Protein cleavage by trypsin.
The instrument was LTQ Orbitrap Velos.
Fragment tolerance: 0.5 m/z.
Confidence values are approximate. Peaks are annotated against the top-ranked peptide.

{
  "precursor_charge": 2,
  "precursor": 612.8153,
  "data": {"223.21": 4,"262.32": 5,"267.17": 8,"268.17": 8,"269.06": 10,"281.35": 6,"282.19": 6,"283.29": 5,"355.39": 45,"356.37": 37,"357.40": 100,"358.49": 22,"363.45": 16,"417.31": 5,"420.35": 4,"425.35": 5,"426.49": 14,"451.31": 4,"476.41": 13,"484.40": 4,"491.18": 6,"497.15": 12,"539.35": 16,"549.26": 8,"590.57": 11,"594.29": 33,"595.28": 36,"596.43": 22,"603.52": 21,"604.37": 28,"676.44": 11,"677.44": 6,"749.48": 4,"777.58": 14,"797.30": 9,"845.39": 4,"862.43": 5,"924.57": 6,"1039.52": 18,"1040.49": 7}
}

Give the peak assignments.
262.32: y2 +SR | 363.45: y3 +T | 476.41: y4 +I | 676.44: y6 +SL | 777.58: y7 +T | 924.57: y8 +F | 1039.52: y9 +D | 549.26: b5 | 749.48: b7 +SL | 862.43: b8 +I | 845.39: b8-17 | 420.35: a4 | 677.44: y6 isotope | 1040.49: y9 isotope

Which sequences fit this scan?
GQDFTSLITSR
Match confidence: 0.99
Other possibilities: n/a

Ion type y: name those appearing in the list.
y2, y3, y4, y6, y7, y8 and y9.